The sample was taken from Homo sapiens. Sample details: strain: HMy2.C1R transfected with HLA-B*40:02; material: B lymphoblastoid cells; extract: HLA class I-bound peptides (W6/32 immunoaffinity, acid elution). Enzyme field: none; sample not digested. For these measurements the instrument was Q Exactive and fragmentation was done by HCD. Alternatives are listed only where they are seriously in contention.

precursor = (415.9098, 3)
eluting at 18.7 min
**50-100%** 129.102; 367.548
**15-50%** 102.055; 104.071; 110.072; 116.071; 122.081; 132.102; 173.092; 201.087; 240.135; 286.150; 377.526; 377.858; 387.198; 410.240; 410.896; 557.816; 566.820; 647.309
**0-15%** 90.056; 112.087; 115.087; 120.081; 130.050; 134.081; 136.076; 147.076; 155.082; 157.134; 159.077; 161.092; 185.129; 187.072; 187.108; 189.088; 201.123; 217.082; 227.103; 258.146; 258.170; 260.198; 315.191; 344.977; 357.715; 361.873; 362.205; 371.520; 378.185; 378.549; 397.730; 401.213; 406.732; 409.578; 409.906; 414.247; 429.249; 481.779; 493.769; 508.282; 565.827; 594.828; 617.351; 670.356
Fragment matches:
132.102: y1+
410.240: prec-NH3+++
102.055: imm E
557.816: b9++
286.150: b2+
493.769: b8++
315.191: b5++
414.247: b3+
409.906: prec-H2O+++
617.351: y5+
112.087: imm R-NH3
429.249: b7++
260.198: y2+
Match: REKSKVEEKL - confident
Molecular formula: C53H96N16O18
Precursor mass error: -1.0 ppm
Source protein: Forkhead-associated domain-containing protein 1 (FHAD1, B1AJZ9)
Taxon: Homo sapiens
Precursor neutral mass: 1244.708 Da
Stretches of unproven order: R1-E2, S4-K5, V6-E7